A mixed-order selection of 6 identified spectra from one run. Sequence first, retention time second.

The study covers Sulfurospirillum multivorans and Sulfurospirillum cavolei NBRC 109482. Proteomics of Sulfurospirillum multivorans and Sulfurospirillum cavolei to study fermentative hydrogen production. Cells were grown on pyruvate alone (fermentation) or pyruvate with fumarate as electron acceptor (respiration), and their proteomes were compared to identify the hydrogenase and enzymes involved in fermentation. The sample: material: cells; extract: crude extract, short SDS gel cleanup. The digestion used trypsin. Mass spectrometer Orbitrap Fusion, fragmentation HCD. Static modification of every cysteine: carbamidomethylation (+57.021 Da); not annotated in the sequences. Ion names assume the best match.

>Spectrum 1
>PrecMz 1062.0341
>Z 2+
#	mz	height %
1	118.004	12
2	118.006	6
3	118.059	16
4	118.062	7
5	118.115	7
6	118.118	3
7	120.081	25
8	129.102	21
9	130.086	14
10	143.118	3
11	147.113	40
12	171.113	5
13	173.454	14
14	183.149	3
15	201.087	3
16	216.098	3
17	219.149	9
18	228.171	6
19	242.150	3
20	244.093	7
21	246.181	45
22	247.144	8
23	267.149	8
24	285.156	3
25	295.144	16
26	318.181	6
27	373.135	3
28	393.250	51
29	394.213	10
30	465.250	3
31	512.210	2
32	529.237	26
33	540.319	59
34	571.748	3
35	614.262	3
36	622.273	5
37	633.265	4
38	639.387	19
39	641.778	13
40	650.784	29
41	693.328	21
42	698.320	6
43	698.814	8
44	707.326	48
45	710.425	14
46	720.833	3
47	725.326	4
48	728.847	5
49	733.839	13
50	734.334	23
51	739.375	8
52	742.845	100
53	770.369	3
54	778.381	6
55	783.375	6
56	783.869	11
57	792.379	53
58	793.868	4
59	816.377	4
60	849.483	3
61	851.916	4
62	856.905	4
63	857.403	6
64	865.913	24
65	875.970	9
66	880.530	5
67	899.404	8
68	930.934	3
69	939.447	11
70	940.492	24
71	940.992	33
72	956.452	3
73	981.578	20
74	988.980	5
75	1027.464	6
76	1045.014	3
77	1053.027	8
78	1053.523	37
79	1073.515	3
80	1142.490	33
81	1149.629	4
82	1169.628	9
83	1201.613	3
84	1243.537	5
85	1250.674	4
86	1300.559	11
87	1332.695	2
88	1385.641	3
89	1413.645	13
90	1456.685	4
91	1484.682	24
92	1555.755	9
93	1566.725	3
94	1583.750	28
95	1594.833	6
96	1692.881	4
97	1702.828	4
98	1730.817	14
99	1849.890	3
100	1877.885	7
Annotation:
ion	m/z
y1	147.11
y2	246.18
y3	393.25
y4	540.32
y5	639.39
y6	710.43
y8	880.53
y9	981.58
y14	1594.83
y15^2	875.97
y16^2	940.49
b2	244.09
b3	373.14
b4	529.24
b6	739.38
b7	899.40
b8	1027.46
b9	1142.49
b9^2	571.75
b10	1243.54
b10^2	622.27
b11	1300.56
b11^2	650.78
b12	1413.65
b12^2	707.33
b13	1484.68
b13^2	742.85
b14	1583.75
b14^2	792.38
b15	1730.82
b15^2	865.91
b16	1877.89
b16^2	939.45
b17^2	988.98
y1-18	129.10
y1-17	130.09
y2-18	228.17
b4-17	512.21
b11-18^2	641.78
b12-18^2	698.32
b12-17^2	698.81
b13-18^2	733.84
b13-17^2	734.33
b14-17	1566.73
b14-18^2	783.38
b14-17^2	783.87
b15-18^2	856.91
b15-17^2	857.40
b16-17^2	930.93
a2	216.10
a12	1385.64
a13	1456.69
a14	1555.76
a15	1702.83
a16	1849.89
parent-18^2	1053.03
parent-17^2	1053.52
int. GL-28	143.12
int. GL	171.11
int. VF-28	219.15
int. GLA	242.15
int. VF	247.14
int. FF-28	267.15
int. FF	295.14
int. AVF	318.18
int. VFF	394.21
int. AVFF	465.25
int. PLCQD	614.26
imm F	120.08
y16^2+i	940.99
Possible sequences:
- NEERPLCQDTGLAVFFVK (high, 99%)
tR = 66.1 min

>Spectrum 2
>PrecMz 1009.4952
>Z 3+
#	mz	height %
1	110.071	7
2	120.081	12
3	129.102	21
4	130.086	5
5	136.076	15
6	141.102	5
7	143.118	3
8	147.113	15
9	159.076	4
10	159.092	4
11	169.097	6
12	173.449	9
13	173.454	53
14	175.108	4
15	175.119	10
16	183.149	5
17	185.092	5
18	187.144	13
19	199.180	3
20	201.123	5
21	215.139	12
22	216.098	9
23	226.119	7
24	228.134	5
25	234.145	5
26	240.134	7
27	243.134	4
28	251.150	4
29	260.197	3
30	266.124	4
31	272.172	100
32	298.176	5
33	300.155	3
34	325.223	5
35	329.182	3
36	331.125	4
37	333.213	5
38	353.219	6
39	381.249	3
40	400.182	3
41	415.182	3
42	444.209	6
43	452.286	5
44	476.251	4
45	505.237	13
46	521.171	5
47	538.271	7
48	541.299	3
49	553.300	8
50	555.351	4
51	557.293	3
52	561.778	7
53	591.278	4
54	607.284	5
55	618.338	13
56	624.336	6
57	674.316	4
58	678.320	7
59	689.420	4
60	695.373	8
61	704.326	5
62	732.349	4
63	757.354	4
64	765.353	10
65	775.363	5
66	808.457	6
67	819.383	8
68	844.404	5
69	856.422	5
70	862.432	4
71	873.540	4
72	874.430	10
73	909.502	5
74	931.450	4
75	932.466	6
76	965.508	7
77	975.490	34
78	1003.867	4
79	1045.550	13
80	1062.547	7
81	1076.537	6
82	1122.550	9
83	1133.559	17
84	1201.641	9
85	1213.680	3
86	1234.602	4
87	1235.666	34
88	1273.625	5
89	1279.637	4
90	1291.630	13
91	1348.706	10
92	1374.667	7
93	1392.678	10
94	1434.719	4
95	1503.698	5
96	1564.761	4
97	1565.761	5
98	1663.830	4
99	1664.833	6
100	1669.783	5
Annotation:
ion	m/z
y1	175.12
y2	272.17
y5	607.28
y6	678.32
y7	765.35
y9	975.49
y10	1076.54
y11	1133.56
y12	1234.60
y13	1291.63
y14	1392.68
y17	1663.83
b2	215.14
b4	329.18
b5	476.25
b6	591.28
b11	1062.55
y13-18	1273.63
y14-18	1374.67
b7-18	674.32
b8-18	775.36
b9-18	874.43
b10-18	931.45
b16-18	1503.70
a2	187.14
int. GSA	216.10
int. LGG	228.13
int. PLS	298.18
int. GLE	300.16
int. DGSA	331.13
int. GLED	415.18
imm F	120.08
imm Y	136.08
y17+i	1664.83
Possible sequences:
- TLGGFDTTVGLEDGSAITGTGTPLSAGYDPR (high, 99%)
tR = 75.7 min

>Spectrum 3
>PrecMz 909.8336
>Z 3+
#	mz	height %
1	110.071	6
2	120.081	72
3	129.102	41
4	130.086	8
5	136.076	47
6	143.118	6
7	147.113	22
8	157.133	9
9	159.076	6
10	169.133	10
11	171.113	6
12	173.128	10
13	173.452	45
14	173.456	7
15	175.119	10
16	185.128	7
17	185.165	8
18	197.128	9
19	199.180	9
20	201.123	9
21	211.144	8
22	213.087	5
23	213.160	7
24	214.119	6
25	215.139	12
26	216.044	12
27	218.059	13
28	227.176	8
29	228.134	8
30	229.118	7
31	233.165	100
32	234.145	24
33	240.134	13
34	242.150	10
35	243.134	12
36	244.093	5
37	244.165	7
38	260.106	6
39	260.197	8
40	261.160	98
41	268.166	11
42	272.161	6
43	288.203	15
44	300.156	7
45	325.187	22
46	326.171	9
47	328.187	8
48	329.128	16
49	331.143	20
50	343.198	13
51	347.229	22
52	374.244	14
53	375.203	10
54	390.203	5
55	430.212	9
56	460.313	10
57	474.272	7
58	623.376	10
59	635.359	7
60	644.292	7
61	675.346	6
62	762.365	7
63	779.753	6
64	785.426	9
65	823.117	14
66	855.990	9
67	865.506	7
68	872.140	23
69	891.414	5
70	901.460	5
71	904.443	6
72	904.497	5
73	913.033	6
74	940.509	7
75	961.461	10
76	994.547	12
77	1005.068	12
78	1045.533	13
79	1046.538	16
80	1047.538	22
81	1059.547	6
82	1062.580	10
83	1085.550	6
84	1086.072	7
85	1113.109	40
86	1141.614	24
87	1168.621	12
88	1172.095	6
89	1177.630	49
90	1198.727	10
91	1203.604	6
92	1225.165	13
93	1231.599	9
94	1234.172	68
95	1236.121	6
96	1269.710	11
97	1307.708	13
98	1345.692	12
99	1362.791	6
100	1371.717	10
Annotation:
ion	m/z
y1	147.11
y2	234.15
y3	347.23
y4	460.31
y5	623.38
y7	865.51
y8	994.55
y9	1141.61
y10	1269.71
y10^2	635.36
y14^2	855.99
y17^2	1005.07
y18^2	1062.58
y19^2	1113.11
y20^2	1177.63
y21^2	1234.17
y21^3	823.12
y22^2	1307.71
y22^3	872.14
b2	261.16
b3	374.24
b8	904.44
b12	1345.69
y1-18	129.10
y1-17	130.09
y20-18^2	1168.62
y21-18^2	1225.17
b14-17^2	785.43
a2	233.17
int. AI-28	157.13
int. LS-28	173.13
int. AI	185.13
int. IL-28	199.18
int. LS	201.12
int. LE-28	215.14
int. IL	227.18
int. LE	243.13
int. FLE	390.20
imm F	120.08
imm Y	136.08
Possible sequences:
- IFLETDNAIKEALKFEELYILSK (high, 99%)
tR = 94.1 min

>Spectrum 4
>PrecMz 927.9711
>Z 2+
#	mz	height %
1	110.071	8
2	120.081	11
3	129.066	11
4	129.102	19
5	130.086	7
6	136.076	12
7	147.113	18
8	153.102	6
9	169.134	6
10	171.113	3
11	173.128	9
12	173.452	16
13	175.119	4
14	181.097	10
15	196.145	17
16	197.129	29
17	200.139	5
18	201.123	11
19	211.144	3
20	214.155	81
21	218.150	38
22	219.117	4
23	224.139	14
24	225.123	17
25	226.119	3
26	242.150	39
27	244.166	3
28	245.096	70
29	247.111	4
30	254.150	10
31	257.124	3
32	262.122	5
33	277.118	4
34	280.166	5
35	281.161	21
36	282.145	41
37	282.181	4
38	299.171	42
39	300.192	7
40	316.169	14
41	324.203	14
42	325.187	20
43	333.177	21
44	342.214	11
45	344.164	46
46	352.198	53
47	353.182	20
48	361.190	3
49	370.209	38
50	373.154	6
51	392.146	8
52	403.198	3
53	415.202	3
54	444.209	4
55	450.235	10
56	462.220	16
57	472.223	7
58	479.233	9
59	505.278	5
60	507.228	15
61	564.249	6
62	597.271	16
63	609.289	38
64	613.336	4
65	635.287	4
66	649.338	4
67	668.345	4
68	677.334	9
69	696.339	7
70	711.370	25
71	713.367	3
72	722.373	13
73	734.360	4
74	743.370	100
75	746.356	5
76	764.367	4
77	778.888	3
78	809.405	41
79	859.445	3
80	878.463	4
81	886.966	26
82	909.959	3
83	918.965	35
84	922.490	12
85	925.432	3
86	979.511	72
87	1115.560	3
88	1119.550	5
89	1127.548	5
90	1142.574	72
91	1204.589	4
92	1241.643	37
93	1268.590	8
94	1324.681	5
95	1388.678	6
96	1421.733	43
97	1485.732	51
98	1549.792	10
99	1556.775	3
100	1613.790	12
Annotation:
ion	m/z
y1	147.11
y2	218.15
y3	333.18
y4	462.22
y5	609.29
y6	722.37
y7	809.41
y8	922.49
y9	979.51
y10	1142.57
y11	1241.64
y12	1388.68
y13	1485.73
y13^2	743.37
y14	1556.78
y14^2	778.89
y15	1613.79
b2	242.15
b3	299.17
b4	370.21
b7	713.37
y1-18	129.10
y1-17	130.09
y2-18	200.14
y2-17	201.12
y4-18	444.21
y12-64	1324.68
y13-64	1421.73
y13-64^2	711.37
y13-18^2	734.36
y15-64	1549.79
b2-18	224.14
b2-17	225.12
b3-18	281.16
b3-17	282.15
b4-18	352.20
b4-17	353.18
b5-17	450.24
b6-17	597.27
b7-17	696.34
b11-18	1115.56
a2	214.16
a4	342.21
parent-18^2	918.97
int. GA	129.07
int. IG	171.11
int. M[+15.9949]V-28	219.12
int. GAP	226.12
int. PM[+15.9949]	245.10
int. M[+15.9949]V	247.11
int. FE	277.12
int. PM[+15.9949]V	344.16
int. GAPM[+15.9949]	373.15
int. FED	392.15
int. APM[+15.9949]V	415.20
int. PM[+15.9949]VY	507.23
int. PM[+15.9949]VYG	564.25
int. PM[+15.9949]VYGL	677.33
imm F	120.08
imm Y	136.08
Possible sequences:
- QIGAPM[+15.9949]VYGLSIFEDAK (high, 99%)
tR = 72.9 min

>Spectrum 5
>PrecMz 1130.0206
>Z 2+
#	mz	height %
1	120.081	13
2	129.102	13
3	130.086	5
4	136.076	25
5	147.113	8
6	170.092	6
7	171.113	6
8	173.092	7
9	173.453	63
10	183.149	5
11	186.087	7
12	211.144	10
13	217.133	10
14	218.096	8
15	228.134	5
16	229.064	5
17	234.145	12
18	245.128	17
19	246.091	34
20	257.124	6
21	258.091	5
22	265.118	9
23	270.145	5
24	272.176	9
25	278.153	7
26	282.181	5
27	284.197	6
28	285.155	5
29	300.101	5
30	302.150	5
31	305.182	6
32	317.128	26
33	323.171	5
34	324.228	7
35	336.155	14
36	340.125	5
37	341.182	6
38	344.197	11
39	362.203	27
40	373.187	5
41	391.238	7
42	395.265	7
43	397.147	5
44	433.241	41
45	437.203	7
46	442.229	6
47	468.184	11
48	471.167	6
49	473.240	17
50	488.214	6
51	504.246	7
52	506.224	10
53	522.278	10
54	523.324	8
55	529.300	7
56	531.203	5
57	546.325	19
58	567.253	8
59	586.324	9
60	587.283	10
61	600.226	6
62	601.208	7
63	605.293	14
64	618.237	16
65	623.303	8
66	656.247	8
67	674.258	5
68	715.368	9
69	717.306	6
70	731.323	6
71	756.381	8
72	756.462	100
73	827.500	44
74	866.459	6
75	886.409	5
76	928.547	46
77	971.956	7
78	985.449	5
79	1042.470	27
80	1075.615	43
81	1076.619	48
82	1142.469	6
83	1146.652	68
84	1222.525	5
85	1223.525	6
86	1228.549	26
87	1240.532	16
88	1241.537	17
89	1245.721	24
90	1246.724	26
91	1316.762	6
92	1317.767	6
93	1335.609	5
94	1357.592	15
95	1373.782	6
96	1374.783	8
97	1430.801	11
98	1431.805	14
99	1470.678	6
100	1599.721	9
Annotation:
ion	m/z
y1	147.11
y2	278.15
y3	391.24
y4	522.28
y6	756.38
y8	985.45
y9	1042.47
y10	1228.55
y11	1357.59
y12	1470.68
y13	1599.72
y16^2	971.96
b2	246.09
b3	317.13
y1-18	129.10
y1-17	130.09
b2-17	229.06
b3-17	300.10
a2	218.10
imm F	120.08
imm Y	136.08
Possible sequences:
- NMAPFVELEWGNDAYMLMK (high, 99%)
tR = 89.5 min

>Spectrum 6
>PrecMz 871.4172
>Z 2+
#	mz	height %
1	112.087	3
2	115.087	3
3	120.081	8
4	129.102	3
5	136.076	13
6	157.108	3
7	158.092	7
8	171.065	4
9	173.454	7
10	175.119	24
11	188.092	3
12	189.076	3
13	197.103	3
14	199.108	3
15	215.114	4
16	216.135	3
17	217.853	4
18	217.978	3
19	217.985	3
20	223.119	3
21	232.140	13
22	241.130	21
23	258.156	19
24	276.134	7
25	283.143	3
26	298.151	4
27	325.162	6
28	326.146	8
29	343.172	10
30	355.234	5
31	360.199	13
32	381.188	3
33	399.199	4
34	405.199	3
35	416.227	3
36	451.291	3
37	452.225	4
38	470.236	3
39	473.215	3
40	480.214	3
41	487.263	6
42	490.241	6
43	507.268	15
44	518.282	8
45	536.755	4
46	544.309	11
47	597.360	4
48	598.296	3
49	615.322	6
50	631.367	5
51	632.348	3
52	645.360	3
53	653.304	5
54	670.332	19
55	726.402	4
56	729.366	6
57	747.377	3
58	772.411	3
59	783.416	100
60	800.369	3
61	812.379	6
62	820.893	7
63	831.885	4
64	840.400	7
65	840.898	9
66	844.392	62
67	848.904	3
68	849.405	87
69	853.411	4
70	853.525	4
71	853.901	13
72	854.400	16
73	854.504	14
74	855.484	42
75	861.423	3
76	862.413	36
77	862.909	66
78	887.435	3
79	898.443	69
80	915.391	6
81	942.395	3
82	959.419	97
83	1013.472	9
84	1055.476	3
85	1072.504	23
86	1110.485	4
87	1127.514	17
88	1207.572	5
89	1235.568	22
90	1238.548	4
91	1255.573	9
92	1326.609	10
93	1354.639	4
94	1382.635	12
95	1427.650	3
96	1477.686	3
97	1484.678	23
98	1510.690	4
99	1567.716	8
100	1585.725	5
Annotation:
ion	m/z
y1	175.12
y2	232.14
y3	360.20
y4	507.27
y5	670.33
y6	783.42
y7	898.44
y8	1013.47
y9	1127.51
y10	1255.57
y11	1326.61
y12	1427.65
y13	1484.68
y14^2	820.89
b2	258.16
b4	416.23
b5	487.26
b6	615.32
b7	729.37
b8	844.39
b9	959.42
b9^2	480.21
b10	1072.50
b10^2	536.76
b11	1235.57
b12	1382.64
b13	1510.69
b14	1567.72
y1-18	157.11
y1-17	158.09
y2-17	215.11
y3-17	343.17
y4-17	490.24
y5-17	653.30
y9-17	1110.49
y10-17	1238.55
y14-17^2	812.38
b2-17	241.13
b3-17	298.15
b4-17	399.20
b5-17	470.24
b6-17	598.30
b9-17	942.40
b10-17	1055.48
a11	1207.57
a12	1354.64
parent-18^2	862.41
parent-17^2	862.91
int. FQ	276.13
imm R-17	112.09
imm F	120.08
imm Y	136.08
Possible sequences:
- TRGTAQNDDIYFQGR (high, 99%)
tR = 30.5 min